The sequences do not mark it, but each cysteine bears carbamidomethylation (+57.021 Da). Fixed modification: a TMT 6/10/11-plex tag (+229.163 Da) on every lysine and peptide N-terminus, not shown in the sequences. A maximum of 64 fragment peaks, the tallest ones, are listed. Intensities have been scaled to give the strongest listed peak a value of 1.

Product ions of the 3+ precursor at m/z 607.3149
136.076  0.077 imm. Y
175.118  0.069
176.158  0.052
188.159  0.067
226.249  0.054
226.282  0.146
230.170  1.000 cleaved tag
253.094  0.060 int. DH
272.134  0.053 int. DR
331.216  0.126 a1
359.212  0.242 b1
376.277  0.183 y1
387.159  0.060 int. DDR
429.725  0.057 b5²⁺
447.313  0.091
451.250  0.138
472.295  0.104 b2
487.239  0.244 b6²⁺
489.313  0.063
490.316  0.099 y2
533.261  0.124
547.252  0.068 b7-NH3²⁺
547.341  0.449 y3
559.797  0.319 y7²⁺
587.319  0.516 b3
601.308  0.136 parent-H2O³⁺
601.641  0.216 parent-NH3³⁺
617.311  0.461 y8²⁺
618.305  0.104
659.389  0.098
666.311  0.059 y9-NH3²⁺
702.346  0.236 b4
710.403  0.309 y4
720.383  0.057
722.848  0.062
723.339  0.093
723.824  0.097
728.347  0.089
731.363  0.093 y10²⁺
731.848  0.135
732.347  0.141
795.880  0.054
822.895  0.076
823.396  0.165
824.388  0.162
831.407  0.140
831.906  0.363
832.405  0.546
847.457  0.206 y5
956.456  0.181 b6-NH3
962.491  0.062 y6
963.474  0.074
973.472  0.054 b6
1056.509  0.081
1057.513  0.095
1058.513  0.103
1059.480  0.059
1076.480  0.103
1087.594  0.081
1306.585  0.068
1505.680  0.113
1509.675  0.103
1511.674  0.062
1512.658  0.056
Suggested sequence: ELDDRDHYGNK (0.99)
Chemical formula: C72[13C]8H124N20[15N]2O26
Explained intensity: 58%
Cleavages seen: 10 of 10
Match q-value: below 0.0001
Protein: DNA-directed RNA polymerase II subunit RPB2 (POLR2B, P30876)
Neutral mass: 1818.923 Da
Order taken from the database: none

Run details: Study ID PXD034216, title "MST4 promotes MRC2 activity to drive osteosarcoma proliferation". Taxonomy: Homo sapiens. Experimental condition: strain: SaOS-2; material: osteosarcoma cells; tmt mix: MST4 overexpression and empty vector control, three replicates each. The protease used was trypsin. Setup: Orbitrap Fusion, HCD.